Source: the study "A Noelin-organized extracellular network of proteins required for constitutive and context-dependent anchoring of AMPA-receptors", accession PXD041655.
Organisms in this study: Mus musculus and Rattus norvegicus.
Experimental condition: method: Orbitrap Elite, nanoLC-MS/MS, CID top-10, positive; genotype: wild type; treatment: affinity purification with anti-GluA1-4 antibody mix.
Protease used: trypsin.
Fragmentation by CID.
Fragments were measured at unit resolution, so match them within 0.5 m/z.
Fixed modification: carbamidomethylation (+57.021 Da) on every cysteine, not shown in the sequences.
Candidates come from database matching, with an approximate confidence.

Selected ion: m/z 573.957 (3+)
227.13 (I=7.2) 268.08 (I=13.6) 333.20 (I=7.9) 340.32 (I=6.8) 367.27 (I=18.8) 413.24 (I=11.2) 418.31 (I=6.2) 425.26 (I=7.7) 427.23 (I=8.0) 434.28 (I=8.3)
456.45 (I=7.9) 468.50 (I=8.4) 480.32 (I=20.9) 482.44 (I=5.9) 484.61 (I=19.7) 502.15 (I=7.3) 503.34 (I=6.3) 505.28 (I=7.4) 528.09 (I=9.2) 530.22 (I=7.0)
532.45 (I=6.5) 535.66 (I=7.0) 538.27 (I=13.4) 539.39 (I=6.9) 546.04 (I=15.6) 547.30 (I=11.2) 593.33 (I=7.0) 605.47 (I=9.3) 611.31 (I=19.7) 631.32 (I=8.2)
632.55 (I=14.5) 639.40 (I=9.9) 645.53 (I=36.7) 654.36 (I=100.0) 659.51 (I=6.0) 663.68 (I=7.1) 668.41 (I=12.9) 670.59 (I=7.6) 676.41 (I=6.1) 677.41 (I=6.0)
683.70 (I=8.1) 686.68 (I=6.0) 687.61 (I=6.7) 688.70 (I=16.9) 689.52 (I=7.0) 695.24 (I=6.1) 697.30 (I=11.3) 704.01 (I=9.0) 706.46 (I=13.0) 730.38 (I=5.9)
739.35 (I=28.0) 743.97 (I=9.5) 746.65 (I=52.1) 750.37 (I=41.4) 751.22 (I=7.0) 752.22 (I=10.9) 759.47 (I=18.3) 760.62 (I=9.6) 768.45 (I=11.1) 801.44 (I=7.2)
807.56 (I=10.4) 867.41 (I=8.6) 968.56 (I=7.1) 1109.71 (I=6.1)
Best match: ALT(fo)VPELTQQMFDAK
Est. probability: 0.55
Other possibilities: (fo)-ALTVPELTQQMFDAK (0.25)
The doubt is over which residue is modified.
Neutral mass: 1718.849 Da
Peak assignments for the leading candidate:
* 333.20 = y3
* 480.32 = y4
* 611.31 = y5
* 739.35 = y6
* 867.41 = y7
* 434.28 = y7^2
* 968.56 = y8
* 484.61 = y8^2
* 654.36 = y11^2
* 704.01 = y12^2
* 768.45 = y13^2
* 413.24 = b4
* 639.40 = b6
* 427.23 = b8^2
* 1109.71 = b10
* 752.22 = b13^2
* 593.33 = y5-H2O
* 425.26 = y7-H2O^2
* 645.53 = y11-H2O^2
* 759.47 = y13-H2O^2
* 418.31 = b8-H2O^2